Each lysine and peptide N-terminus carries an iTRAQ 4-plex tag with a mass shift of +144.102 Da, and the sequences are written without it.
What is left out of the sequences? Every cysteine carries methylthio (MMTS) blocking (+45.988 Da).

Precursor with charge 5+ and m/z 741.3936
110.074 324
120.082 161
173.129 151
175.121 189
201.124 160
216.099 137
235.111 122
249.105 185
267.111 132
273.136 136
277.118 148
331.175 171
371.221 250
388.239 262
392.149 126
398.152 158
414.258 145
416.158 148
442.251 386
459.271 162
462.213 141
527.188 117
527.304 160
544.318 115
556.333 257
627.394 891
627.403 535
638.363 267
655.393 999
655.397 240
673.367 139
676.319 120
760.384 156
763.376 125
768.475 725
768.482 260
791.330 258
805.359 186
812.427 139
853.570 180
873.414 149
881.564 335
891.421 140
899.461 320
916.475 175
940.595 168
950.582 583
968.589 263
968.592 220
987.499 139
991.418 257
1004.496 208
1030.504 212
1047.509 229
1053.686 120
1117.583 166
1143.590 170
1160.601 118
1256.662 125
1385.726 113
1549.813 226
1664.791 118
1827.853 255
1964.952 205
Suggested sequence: SRAPVILSLAESQLEHYDFELLMSGVEAAARR (0.90)
Backbone bonds with an ion: 15 of 31 | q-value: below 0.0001 | From protein: Fructose-bisphosphate aldolase (DN052_07805, A0A2W1KP96) | Protein positions: 41-72 | Organism: Acidithiobacillus ferrooxidans | Residues the ladder does not order: S1-R2, L9-L14, H16-D18, F19-L21, L22-M23, S24-V26, A28-R31
Ion assignments: b8-H2O = 950.582; a5 = 627.403; b3-NH3 = 442.251; b7 = 881.564; immonium H = 110.074; y9-NH3 = 899.461; b5-NH3 = 638.363; b2 = 388.239; b6 = 768.482; b4 = 556.333; b2-NH3 = 371.221; b5 = 655.397; y18++ = 1047.509; y14 = 1549.813; b8 = 968.592; y10-NH3 = 1030.504; y17 = 1964.952; y1 = 175.121; a7 = 853.570; y9 = 916.475; y11-NH3 = 1143.590; a8 = 940.595; b3 = 459.271; immonium F = 120.082; int. LS = 201.124; y5-NH3 = 527.304; int. LS-CO = 173.129; int. FE = 277.118; y8-NH3 = 812.427; y6 = 673.367; y12-NH3 = 1256.662; y11 = 1160.601; y5 = 544.318; y13-NH3 = 1385.726

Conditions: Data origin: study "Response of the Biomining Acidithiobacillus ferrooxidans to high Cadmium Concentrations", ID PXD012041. Organism: Acidithiobacillus ferrooxidans ATCC 53993. Conditions of this sample: strain: ATCC 53993; material: cells; itraq mix: control (114), adapted to 100 mM CdSO4 (115), 60 min shock in 75 mM CdSO4 (116). Enzyme used for proteolysis: trypsin. Instrument: TripleTOF 5600.